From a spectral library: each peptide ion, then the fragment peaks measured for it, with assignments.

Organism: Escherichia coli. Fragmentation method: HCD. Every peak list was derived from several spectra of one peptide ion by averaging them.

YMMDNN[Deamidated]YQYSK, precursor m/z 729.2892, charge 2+
peak 101.0710 6 <imm Q>
peak 104.0529 15 <imm M>
peak 107.0491 4
peak 110.0712 4
peak 112.0506 28
peak 119.0491 5
peak 120.0806 4
peak 129.0656 3
peak 129.1022 16 <y1-18>
peak 130.0862 7 <y1-17>
peak 136.0616 27
peak 136.0754 66 <imm Y>
peak 147.1127 11 <y1>
peak 152.0565 9
peak 164.0706 4
peak 174.0911 11
peak 175.1188 11
peak 187.0897 5
peak 199.1075 3
peak 201.1231 4
peak 219.1125 100
peak 234.1445 13 <y2>
peak 235.0925 3
peak 247.0745 3 <internal MD>
peak 247.1068 4
peak 251.1022 6 <internal YS>
peak 267.1158 58 <a2>
peak 295.1108 14 <b2>
peak 312.0484 9
peak 330.0593 6
peak 397.2081 15 <y3>
peak 407.1544 4 <internal N[Deamidated]YQ>
peak 507.2545 3 <y4-18>
peak 508.2409 8 <y4-17>
peak 525.2667 6 <y4>
peak 688.3298 14 <y5>
peak 803.3558 6 <y6>
peak 917.3979 7 <y7>
peak 1032.4253 8 <y8>
peak 1163.4648 9 <y9>
Match probability: 95%